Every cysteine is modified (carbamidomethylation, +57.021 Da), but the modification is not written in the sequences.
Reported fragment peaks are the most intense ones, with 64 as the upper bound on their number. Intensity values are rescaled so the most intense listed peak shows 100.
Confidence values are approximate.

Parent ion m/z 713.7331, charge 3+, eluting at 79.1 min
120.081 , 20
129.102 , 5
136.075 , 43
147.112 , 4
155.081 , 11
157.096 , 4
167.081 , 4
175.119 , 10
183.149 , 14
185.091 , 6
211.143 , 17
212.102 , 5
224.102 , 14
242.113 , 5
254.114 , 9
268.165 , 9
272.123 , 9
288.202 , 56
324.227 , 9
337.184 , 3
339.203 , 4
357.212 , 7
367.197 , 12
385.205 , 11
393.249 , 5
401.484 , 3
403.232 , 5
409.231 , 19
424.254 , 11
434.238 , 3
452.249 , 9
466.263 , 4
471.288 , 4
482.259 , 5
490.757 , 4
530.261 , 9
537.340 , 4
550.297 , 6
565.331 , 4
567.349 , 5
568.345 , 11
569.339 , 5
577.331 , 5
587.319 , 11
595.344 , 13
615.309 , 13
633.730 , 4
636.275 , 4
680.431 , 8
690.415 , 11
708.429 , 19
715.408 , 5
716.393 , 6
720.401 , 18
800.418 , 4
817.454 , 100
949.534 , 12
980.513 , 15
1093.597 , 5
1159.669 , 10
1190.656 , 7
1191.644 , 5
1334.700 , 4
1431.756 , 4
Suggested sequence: PSSLPILPSGPLYPGLFDIR
Estimated probability: 0.50
Not ruled out: PSSLPILPSGPIYPGLFDIR, 0.50
The I/L forms fit the peaks equally well.
Precursor neutral mass: 2138.177 Da
Peaks accounted for (top candidate):
120.081 , 20 "immonium F"
129.102 , 5 "unassigned"
136.075 , 43 "immonium Y"
147.112 , 4 "unassigned"
155.081 , 11 "int. GP"
157.096 , 4 "a2"
167.081 , 4 "b2-H2O"
175.119 , 10 "y1"
183.149 , 14 "int. LP-CO"
185.091 , 6 "b2"
211.143 , 17 "int. LP"
212.102 , 5 "unassigned"
224.102 , 14 "int. PSG-H2O"
242.113 , 5 "int. PSG"
254.114 , 9 "b3-H2O"
268.165 , 9 "int. GPL"
272.123 , 9 "b3"
288.202 , 56 "y2"
324.227 , 9 "int. LPI"
337.184 , 3 "unassigned"
339.203 , 4 "unassigned"
357.212 , 7 "a4"
367.197 , 12 "b4-H2O"
385.205 , 11 "b4"
393.249 , 5 "unassigned"
401.484 , 3 "unassigned"
403.232 , 5 "y3"
409.231 , 19 "y7(2+)"
424.254 , 11 "unassigned"
434.238 , 3 "unassigned"
452.249 , 9 "int. PSGPL"
466.263 , 4 "unassigned"
471.288 , 4 "unassigned"
482.259 , 5 "b5"
490.757 , 4 "y8(2+)"
530.261 , 9 "int. PGLFD"
537.340 , 4 "unassigned"
550.297 , 6 "y4"
565.331 , 4 "int. PILPSG"
567.349 , 5 "a6"
568.345 , 11 "unassigned"
569.339 , 5 "unassigned"
577.331 , 5 "b6-H2O"
587.319 , 11 "y10-NH3(2+)"
595.344 , 13 "b6"
615.309 , 13 "int. PSGPLY"
633.730 , 4 "unassigned"
636.275 , 4 "unassigned"
680.431 , 8 "a7"
690.415 , 11 "b7-H2O"
708.429 , 19 "b7"
715.408 , 5 "unassigned"
716.393 , 6 "unassigned"
720.401 , 18 "y6"
800.418 , 4 "y7-NH3"
817.454 , 100 "y7"
949.534 , 12 "b10"
980.513 , 15 "y8"
1093.597 , 5 "y9"
1159.669 , 10 "b12"
1190.656 , 7 "y10"
1191.644 , 5 "y10 isotope"
1334.700 , 4 "y12"
1431.756 , 4 "y13"

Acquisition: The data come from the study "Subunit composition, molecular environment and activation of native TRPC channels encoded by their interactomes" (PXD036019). Species listed for the study: Mus musculus and Rattus norvegicus. Brain plasma membrane-enriched fractions solubilised in ComplexioLyte CL-47 or CL-91; anti-TRPC antibody affinity purification on Dynabeads; SDS-PAGE, lanes split at 50 kDa, in-gel tryptic digest; nanoLC C18, positive-mode DDA on LTQ Orbitrap XL or Q Exactive HF-X. Experimental condition: material: brain plasma membrane-enriched fraction; genotype: TRPC1 knockout; treatment: affinity purification with anti-TRPC1 antibodies (1A+1B); extract: solubilised in ComplexioLyte CL-91. Enzyme: trypsin.